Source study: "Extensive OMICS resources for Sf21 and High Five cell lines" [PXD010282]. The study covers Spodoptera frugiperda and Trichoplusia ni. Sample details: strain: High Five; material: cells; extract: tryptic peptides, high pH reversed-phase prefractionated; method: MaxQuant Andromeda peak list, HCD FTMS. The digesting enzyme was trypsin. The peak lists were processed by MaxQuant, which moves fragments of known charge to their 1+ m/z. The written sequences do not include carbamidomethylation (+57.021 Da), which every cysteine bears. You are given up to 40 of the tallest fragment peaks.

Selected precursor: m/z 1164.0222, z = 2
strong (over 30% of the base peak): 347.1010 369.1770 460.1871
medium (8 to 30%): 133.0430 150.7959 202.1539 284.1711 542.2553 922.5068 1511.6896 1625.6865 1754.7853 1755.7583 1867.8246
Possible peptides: {"DACIIENGEENCGPLIEEHK": "highly likely, 90%"}
Mods: only the fixed ones; Elemental formula: C95H151N27O37S2; Error: +4.0 ppm; Bonds covered: 7 of 19; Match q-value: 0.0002; Protein: Cytochrome c oxidase copper chaperone (SFRICE_022605, A0A2H1WXW4); Protein's organism: Spodoptera frugiperda; Observed mass: 2326.030 Da; Residues whose order the peaks leave open: D1-C3, E6-N7, G8-C12, G13-I16, H19-K20
Peaks accounted for:
* 133.0430 = imm. C(cam)
* 284.1711 = y2
* 347.1010 = b3
* 460.1871 = b4
* 542.2553 = y4
* 922.5068 = y8
* 1511.6896 = y13
* 1754.7853 = y15
* 1867.8246 = y16